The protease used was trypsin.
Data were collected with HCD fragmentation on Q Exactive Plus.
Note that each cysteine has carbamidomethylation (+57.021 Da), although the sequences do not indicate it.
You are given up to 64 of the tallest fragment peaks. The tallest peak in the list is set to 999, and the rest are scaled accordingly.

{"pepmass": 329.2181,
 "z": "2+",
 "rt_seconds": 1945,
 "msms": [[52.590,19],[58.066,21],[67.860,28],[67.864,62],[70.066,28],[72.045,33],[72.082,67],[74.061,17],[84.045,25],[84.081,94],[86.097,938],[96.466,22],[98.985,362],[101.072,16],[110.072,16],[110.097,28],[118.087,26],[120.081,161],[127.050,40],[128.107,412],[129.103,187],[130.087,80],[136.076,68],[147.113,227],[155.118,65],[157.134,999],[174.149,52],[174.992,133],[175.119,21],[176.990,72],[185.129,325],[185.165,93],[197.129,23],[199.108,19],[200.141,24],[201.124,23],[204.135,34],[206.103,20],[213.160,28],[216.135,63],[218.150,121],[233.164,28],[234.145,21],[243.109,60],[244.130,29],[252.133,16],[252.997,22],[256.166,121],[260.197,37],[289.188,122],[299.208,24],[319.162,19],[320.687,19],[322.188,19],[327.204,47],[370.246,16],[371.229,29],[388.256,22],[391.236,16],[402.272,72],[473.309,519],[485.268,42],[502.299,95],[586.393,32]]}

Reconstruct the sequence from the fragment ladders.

The precursor's neutral mass is 656.422 Da, given m/z 329.2181 and charge 2+.

From the C-terminus, the y series, with water plus one proton (19.018) as its origin:
y1 147.113: +128.095 = K
y2 218.150: +71.037 = A
y3 289.188: +71.038 = A
y4 402.272: +113.084 = L/I
y5 473.309: +71.037 = A
y6 586.393: +113.084 = L/I
What remains between the final y ion and the whole peptide (MH+)? 71.04 = A

b-ion ladder, read starting at the N-terminus, from a single proton (1.007):
b2 185.129: +184.122 = a gap (could be A + L/I, in either order)
b3 256.166: +71.037 = A

The matched peptide is AIALAAK, calculated mass 656.422 Da. Note that the steps do not separate L from I.

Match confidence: confident, 99%
Ions assigned: y(1)+ 147.113, y(2)+ 218.150, y(3)+ 289.188, y(4)+ 402.272, y(5)+ 473.309, y(6)+ 586.393, b(2)+ 185.129, b(3)+ 256.166, y(1)-H2O+ 129.103, y(1)-NH3+ 130.087, y(2)-H2O+ 200.141, y(2)-NH3+ 201.124, a(2)+ 157.134, int. ALAA 327.204, immonium K-NH3 84.081, immonium L/I 86.097